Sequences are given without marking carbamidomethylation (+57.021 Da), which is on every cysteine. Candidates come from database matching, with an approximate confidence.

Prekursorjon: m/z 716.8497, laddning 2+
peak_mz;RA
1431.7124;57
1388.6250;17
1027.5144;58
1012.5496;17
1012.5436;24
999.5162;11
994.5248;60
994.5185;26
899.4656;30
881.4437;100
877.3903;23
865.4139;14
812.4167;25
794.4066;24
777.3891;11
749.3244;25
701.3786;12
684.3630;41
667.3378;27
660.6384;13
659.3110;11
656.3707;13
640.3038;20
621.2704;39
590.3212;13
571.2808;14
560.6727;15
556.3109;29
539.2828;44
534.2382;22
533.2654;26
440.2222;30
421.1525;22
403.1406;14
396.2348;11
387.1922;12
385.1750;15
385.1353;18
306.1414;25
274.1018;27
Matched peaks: y4 at 421.1525, y5 at 534.2382, y6 at 621.2704, y7 at 749.3244, y8 at 877.3903, b5 at 556.3109, b6 at 684.3630, b7 at 812.4167, b8 at 899.4656, b9 at 1012.5436, y4-H2O at 403.1406, b5-NH3 at 539.2828, b6-NH3 at 667.3378, b7-H2O at 794.4066, b8-H2O at 881.4437, b9-H2O at 994.5248, a6 at 656.3707, internal SDA at 274.1018
Ranked matches:
1. QISNLQQSISDAE, probability 90%
Theoretical neutral mass: 1431.6842 Da; Precursor error: +0.5 ppm; Explained intensity: 57%; Bond coverage: 5 of 12; Protein's organism: Homo sapiens

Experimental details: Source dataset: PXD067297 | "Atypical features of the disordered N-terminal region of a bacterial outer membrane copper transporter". The sample under study is from Caulobacter vibrioides NA1000. Conditions of this sample: strain: NA1000; medium: PYE. Protease: trypsin. Measurements were performed with timsTOF Pro as the instrument.